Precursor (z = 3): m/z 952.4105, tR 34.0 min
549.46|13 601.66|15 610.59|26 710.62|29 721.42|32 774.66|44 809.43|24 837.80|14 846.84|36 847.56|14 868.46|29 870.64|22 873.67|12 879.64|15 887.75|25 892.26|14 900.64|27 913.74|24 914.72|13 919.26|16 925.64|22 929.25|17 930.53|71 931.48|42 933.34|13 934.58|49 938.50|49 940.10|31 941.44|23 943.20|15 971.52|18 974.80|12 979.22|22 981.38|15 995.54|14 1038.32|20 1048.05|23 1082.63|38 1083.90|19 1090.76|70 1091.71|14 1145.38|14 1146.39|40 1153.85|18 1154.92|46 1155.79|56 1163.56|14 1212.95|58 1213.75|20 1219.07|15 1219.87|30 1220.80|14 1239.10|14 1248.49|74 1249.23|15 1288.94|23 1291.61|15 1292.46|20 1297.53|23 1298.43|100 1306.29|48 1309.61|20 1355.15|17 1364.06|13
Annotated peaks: {"549.46": "y4", "721.42": "y6", "868.46": "y7", "1082.63": "y9", "710.62": "y12²⁺", "774.66": "y13²⁺", "943.20": "y16²⁺", "1090.76": "y19²⁺", "1154.92": "y20²⁺", "1212.95": "y21²⁺", "1248.49": "y22²⁺", "971.52": "b9", "887.75": "b16²⁺", "1355.15": "b24²⁺"}
Best hit: TC[+57.0215]VADESHAGC[+47.9847]EKSLHTLFGDELC[+57.0215]K
Estimated confidence: fair, 80%
Precursor neutral mass: 2854.210 Da

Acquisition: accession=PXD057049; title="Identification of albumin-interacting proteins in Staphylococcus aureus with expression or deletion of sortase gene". The sample is from Staphylococcus aureus. The protein sample was treated with trypsin for digestion. Precursors were fragmented using CID; instrument: LTQ Orbitrap Elite. Fragment tolerance: 0.5 m/z.